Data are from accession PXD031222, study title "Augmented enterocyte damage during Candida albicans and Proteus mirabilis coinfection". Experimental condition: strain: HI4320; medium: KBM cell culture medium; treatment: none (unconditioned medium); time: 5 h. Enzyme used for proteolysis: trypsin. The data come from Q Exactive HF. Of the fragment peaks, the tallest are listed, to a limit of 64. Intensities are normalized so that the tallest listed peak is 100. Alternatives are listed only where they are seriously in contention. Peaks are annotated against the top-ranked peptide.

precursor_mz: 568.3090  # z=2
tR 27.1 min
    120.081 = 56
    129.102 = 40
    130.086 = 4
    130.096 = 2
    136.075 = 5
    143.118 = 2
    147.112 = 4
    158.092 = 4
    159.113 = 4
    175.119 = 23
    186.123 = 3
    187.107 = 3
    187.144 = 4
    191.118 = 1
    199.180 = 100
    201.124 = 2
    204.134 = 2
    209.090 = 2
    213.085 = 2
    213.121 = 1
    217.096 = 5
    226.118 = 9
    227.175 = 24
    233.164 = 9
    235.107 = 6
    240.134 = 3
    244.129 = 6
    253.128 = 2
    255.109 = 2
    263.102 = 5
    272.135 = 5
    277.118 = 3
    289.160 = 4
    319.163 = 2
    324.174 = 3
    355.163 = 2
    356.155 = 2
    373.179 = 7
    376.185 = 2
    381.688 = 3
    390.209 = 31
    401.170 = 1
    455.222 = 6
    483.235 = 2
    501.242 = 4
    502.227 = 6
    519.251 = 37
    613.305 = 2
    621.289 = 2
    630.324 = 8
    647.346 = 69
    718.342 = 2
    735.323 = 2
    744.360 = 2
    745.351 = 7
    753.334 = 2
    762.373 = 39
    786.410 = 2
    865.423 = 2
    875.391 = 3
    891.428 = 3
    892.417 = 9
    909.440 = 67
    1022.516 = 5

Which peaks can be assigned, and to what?
175.119: y1 +R; 289.160: y2 +N; 390.209: y3 +T; 519.251: y4 +E; 647.346: y5 +K; 324.174: y5 2+; 762.373: y6 +D; 381.688: y6 2+; 909.440: y7 +F; 455.222: y7 2+; 1022.516: y8 +I; 227.175: b2 +LI; 158.092: y1-NH3; 272.135: y2-NH3; 373.179: y3-NH3; 501.242: y4-H2O; 502.227: y4-NH3; 630.324: y5-NH3; 744.360: y6-H2O; 745.351: y6-NH3; 891.428: y7-H2O; 892.417: y7-NH3; 199.180: a2; 235.107: int(FD-CO); 244.129: int(DK); 263.102: int(FD); 376.185: int(IFD); 120.081: imm F

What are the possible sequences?
LIFDKETNR 0.99

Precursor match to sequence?
From the calculated m/z, 568.3089, an error of +0.1 ppm follows.

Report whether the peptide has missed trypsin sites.
The peptide has 1, after K5.

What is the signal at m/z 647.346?
m/z 647.346 is identified as y5, representing the last 5 residues (KETNR), charge 1+.

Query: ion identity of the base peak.
m/z 199.180 is assigned as a2, that is, the first 2 residues (LI), charge 1+, minus CO.